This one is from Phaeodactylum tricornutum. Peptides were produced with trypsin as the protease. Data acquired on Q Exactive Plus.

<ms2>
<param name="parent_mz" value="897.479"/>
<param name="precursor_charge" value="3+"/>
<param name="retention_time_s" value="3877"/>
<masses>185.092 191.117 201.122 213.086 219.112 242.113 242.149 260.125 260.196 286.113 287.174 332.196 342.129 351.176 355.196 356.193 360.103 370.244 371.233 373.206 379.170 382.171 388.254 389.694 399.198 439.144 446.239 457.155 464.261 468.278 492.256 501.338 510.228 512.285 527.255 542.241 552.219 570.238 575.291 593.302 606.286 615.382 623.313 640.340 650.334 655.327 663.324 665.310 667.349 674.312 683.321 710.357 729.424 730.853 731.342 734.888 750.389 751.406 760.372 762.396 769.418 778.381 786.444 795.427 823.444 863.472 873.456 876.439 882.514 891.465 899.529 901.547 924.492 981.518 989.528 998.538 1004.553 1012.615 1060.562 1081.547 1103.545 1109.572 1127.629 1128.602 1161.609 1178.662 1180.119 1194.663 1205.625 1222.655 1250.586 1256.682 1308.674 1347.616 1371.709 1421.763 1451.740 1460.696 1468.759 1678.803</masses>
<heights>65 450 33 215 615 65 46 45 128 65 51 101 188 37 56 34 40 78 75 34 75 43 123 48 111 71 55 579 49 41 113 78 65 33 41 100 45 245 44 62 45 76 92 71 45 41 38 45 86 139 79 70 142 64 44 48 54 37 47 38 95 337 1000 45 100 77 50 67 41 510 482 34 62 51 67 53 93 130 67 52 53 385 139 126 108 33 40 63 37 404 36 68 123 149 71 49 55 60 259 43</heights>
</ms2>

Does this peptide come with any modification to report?
No modification to report.

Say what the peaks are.
- y2, 260.196
- y3, 388.254
- y4, 501.338
- y5, 615.382
- y6, 729.424
- y7, 786.444
- y8, 899.529
- y9, 1012.615
- y10, 1127.629
- y11, 1256.682
- y12, 1371.709
- y13, 1468.759
- y13²⁺, 734.888
- y22²⁺, 1180.119
- b2, 219.112
- b3, 332.196
- b7, 710.357
- b8, 823.444
- b9, 924.492
- b10, 981.518
- b11, 1109.572
- b12, 1222.655
- b16, 1678.803
- y3-H2O, 370.244
- y7-NH3, 769.418
- y13-NH3, 1451.740
- b12-NH3, 1205.625
- a2, 191.117
- a12, 1194.663
- precursor-H2O³⁺, 891.465
- internal PD-CO, 185.092
- internal PD, 213.086
- internal PGS, 242.113
- internal QL, 242.149
- internal GNN, 286.113
- internal PDE, 342.129
- internal LPGS, 355.196
- internal NLQ, 356.193
- internal DED, 360.103
- internal PGSH, 379.170
- internal IGNN, 399.198
- internal PDED, 457.155
- internal PGSHL, 492.256
- internal PDEDL, 570.238
- internal PGSHLT, 593.302
- internal PDEDLI, 683.321

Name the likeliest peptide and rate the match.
{"AFLPGSHLTGQLPDEDLIGNNLQLK": "99%"}